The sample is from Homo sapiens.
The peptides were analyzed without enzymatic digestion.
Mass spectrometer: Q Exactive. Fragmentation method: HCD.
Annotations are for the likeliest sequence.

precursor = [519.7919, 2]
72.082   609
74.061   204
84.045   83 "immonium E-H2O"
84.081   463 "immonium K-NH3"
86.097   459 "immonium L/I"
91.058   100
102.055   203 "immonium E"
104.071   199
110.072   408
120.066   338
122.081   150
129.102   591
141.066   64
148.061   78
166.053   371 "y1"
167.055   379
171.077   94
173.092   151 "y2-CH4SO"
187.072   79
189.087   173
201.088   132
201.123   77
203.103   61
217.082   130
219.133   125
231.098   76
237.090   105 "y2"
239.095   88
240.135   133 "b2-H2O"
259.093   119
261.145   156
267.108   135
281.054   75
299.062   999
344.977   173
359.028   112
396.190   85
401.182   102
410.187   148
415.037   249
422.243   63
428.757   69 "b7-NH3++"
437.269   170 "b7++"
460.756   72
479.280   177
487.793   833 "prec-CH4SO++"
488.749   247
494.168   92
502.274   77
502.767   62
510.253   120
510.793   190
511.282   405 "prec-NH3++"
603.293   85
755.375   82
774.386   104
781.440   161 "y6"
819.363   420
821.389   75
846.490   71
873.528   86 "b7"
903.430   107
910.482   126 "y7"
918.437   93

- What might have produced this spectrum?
  KEIRKFAM(+15.99)
ID confidence: 0.99

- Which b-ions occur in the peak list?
  b7.

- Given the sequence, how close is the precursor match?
  Compared with the calculated m/z (519.7919), the error amounts to +0.1 ppm.

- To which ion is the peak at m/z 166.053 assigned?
  Ion: y1. m/z: 166.053. Corresponds to the last residue (M), charge 1+.